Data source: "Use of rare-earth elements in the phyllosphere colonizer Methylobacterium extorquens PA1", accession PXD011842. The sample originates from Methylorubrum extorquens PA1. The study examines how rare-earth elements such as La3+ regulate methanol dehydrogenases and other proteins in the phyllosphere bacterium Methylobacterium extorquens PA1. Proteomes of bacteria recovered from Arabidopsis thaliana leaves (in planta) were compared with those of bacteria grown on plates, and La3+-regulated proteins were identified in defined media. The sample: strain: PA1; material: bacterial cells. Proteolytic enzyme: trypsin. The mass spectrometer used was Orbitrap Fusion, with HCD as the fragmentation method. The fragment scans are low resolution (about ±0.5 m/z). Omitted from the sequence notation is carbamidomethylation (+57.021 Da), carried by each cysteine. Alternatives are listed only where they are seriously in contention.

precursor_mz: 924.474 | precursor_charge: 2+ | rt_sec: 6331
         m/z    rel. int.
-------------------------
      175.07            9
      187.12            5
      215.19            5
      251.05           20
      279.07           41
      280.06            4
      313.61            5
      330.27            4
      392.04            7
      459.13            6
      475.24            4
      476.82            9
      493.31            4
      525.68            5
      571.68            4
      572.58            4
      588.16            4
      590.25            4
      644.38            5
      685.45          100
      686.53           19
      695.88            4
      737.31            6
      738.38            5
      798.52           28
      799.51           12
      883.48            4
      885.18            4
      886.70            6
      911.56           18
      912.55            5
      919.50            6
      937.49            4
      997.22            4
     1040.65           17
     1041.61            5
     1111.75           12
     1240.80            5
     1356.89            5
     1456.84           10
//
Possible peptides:
  MFITDEAELLPNWLR [0.99]
Mods: none
Elemental formula: C85H130N20O24S
Explained intensity: 78%
Bond coverage: 11 of 14
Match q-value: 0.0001
Species: Methylorubrum extorquens
Neutral mass: 1846.933 Da
Peak identities: 175.07 -> y1; 251.05 -> a2; 279.07 -> b2; 475.24 -> b4-H2O; 493.31 -> b4; 588.16 -> y4; 590.25 -> b5-H2O; 685.45 -> y5; 686.53 -> y5 iso1; 737.31 -> b6; 798.52 -> y6; 799.51 -> y6 iso1; 911.56 -> y7; 912.55 -> y7 iso1; 919.50 -> b8-H2O; 937.49 -> b8; 1040.65 -> y8; 1041.61 -> y8 iso1; 1111.75 -> y9; 1240.80 -> y10; 1356.89 -> b12-H2O; 1456.84 -> y12